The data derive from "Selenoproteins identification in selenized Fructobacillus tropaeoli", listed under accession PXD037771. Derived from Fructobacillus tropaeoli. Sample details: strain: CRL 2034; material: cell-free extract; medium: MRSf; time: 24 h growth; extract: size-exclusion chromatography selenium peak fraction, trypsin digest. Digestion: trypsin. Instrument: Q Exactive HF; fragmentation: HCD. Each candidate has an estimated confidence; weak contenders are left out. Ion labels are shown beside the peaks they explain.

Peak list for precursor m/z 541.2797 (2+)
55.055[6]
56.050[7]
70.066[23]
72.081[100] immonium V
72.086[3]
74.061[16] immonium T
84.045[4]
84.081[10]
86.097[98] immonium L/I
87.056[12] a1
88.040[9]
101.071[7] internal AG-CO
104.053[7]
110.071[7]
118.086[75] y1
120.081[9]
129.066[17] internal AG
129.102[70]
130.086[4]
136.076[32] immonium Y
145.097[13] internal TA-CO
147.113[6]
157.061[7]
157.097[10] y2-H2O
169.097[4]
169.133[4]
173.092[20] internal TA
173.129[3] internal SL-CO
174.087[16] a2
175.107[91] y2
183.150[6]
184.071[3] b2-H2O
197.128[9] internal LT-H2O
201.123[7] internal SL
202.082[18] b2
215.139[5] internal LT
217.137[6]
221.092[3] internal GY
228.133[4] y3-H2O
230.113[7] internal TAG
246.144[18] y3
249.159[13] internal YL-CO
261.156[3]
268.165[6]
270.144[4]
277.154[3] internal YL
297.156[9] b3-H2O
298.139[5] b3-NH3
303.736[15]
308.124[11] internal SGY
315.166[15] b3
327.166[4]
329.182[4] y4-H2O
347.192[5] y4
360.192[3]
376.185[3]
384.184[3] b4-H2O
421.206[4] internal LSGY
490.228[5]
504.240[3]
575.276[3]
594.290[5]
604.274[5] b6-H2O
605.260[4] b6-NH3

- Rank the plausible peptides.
  NSLSGYLTAGV (99%)

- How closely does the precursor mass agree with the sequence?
  The m/z should be 541.2798 in theory, so the error is -0.3 ppm.